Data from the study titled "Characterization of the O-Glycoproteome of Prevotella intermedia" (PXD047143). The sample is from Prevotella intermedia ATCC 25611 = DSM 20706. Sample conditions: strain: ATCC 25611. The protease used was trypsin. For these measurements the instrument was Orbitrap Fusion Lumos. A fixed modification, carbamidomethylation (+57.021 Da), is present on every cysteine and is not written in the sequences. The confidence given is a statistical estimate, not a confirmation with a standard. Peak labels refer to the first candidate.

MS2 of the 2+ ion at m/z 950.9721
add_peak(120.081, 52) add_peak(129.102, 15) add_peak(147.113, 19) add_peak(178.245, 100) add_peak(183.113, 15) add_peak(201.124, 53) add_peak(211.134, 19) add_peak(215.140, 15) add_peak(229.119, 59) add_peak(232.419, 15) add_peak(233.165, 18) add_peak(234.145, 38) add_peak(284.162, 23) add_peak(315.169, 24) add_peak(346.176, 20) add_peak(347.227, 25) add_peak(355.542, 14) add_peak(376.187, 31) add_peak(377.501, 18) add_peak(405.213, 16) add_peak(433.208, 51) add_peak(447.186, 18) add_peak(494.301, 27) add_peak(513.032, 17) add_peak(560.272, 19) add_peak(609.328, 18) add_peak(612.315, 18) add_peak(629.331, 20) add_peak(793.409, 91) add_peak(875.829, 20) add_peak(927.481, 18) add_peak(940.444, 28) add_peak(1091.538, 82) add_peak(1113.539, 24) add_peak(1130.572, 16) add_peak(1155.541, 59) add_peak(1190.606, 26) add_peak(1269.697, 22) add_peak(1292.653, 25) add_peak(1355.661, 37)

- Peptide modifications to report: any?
  Yes. The peptide carries the following: oxidation on M10.

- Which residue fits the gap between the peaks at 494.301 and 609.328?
  For a gap of 115.027, the match is aspartate (D), with residue mass 115.027.

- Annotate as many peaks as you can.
  y1+ +K: 147.113
y2+ +S: 234.145
y3+ +L: 347.227
y4+ +F: 494.301
y5+ +D: 609.328
y7+ +PS: 793.409
y8+ +M(ox): 940.444
y10+ +TN: 1155.541
y12+ +TV: 1355.661
b2+ +DL: 229.119
b3+ +F: 376.187
b4+ +G: 433.208
y1-H2O+: 129.102
y10-CH4SO+: 1091.538
y11-CH4SO+: 1190.606
b6-H2O+: 629.331
a2+: 201.124
a4+: 405.213
LT internal: 215.140
VTN internal: 315.169
PSDF internal: 447.186
PSDFL internal: 560.272
immonium F: 120.081

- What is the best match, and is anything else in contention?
  - DLFGLTVTNM(ox)PSDFLSK - near certain, 99%

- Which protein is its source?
  Sulfate transporter permease (PIOMA14_I_1793, A0A0S3ULB9), residues 147 to 163 (not unique: other genes encoding it, 1).

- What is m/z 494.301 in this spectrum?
  At m/z 494.301: y4+, corresponding to the last 4 residues (FLSK), charge 1+.

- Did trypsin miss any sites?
  No.

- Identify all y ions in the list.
  y1, y2, y3, y4, y5, y7, y8, y10 and y12.